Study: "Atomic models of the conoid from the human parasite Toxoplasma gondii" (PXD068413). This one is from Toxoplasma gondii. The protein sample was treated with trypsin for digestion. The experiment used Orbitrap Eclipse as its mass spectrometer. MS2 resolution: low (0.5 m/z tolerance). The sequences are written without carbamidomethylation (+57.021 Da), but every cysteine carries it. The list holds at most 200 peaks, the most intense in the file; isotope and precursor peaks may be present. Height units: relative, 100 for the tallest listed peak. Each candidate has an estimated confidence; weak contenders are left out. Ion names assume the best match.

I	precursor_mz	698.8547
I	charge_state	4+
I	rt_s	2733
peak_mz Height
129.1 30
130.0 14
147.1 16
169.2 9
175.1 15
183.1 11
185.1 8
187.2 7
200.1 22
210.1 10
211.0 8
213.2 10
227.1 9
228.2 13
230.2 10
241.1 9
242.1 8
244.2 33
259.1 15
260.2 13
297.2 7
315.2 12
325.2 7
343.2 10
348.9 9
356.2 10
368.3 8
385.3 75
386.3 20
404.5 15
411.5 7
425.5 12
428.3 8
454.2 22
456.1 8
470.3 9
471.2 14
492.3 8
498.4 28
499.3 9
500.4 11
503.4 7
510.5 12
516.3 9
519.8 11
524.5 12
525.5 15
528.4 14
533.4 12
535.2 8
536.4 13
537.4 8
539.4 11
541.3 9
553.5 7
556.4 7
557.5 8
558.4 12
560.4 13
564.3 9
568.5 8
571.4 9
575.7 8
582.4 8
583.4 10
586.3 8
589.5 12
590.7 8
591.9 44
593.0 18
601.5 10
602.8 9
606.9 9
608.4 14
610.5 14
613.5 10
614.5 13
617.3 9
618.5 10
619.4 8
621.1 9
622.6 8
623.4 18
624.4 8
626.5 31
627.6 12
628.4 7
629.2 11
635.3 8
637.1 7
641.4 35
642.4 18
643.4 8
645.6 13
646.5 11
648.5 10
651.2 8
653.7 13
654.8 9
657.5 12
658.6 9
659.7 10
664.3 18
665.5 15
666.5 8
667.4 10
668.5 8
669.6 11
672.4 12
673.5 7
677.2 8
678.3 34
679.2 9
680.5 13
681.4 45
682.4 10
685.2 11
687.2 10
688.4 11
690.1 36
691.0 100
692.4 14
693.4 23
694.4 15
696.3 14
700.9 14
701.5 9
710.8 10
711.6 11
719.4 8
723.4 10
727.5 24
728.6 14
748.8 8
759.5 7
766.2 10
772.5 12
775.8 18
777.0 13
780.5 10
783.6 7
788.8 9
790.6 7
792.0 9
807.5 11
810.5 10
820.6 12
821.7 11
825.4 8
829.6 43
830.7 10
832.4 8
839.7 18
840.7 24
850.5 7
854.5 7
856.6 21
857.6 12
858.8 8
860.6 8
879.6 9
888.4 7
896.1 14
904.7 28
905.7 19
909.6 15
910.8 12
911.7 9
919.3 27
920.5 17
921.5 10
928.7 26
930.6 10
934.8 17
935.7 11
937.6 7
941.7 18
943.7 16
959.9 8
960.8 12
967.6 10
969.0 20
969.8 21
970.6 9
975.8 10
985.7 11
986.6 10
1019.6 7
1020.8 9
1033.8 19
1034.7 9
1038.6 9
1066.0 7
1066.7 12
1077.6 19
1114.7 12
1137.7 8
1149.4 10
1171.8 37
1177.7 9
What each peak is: y1 at 175.1, y3 at 385.3, y4 at 498.4, y5 at 626.5, y6 at 727.5, y7 at 856.6, y9 at 1114.7, y15^2 at 928.7, b5 at 528.4, b6 at 641.4, b9 at 937.6, b16^2 at 904.7, b18^2 at 1033.8, y3-NH3 at 368.3, y8-H2O at 967.6, b6-H2O at 623.4, b2 or b4^2 at 200.1, y3 M+1 at 386.3, y4 M+1 at 499.3, y5 M+1 at 627.6, b6 M+1 at 642.4, y6 M+1 at 728.6, y7 M+1 at 857.6
ID: KAAQEIPAKQPEEEEEEETQIPLR
Posterior probability: 0.99
Modified residues: none | Formula: C119H194N32O45 | Error: +0.8 ppm | Cleavages seen: 11 of 23 | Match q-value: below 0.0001 | Observed mass: 2791.390 Da